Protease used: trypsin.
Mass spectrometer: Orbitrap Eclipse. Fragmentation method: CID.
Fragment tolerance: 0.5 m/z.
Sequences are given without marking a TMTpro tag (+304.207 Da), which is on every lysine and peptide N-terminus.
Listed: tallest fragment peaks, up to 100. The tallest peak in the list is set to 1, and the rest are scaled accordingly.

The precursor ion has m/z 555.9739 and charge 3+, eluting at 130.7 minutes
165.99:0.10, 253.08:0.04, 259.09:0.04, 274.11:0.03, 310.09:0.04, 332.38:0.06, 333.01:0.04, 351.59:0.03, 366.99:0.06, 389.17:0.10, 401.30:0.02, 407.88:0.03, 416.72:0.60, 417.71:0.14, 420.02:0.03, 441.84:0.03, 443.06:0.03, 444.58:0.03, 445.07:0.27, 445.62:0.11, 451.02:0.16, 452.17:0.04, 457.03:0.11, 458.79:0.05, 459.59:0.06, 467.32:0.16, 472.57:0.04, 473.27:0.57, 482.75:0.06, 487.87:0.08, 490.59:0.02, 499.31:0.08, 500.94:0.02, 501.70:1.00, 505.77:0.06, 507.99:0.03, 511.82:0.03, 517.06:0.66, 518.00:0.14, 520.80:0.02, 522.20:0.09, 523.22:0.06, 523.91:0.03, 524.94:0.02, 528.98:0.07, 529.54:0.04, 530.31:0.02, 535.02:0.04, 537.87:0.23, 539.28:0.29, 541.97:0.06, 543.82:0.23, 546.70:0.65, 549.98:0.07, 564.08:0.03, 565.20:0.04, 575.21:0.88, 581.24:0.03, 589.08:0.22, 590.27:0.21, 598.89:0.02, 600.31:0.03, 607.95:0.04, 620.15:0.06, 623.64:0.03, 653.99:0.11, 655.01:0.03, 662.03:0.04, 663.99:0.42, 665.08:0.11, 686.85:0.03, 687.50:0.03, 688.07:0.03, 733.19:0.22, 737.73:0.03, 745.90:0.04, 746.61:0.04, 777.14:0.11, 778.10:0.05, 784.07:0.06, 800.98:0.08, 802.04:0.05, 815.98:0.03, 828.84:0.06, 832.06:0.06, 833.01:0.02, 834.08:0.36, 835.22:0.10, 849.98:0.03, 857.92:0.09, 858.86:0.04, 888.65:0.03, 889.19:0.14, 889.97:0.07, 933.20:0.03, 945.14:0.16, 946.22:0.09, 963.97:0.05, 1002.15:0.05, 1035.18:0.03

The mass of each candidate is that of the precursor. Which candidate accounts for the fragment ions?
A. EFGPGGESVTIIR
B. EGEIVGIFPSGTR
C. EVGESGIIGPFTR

(B)
Series b and y, matched ions: 3 for A, 18 for B and 2 for C.

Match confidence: 0.99
Annotation:
| m/z | ion |
|---|---|
| 332.38 | y6(2+) |
| 389.17 | y7(2+) |
| 420.02 | y4 |
| 445.07 | b6(2+) |
| 467.32 | y9(2+) |
| 501.70 | b7(2+) |
| 517.06 | y5 |
| 518.00 | y5+i |
| 575.21 | b8(2+) |
| 620.15 | b3 |
| 663.99 | y6 |
| 665.08 | y6+i |
| 733.19 | b4 |
| 777.14 | y7 |
| 778.10 | y7+i |
| 834.08 | y8 |
| 835.22 | y8+i |
| 889.19 | b6 |
| 933.20 | y9 |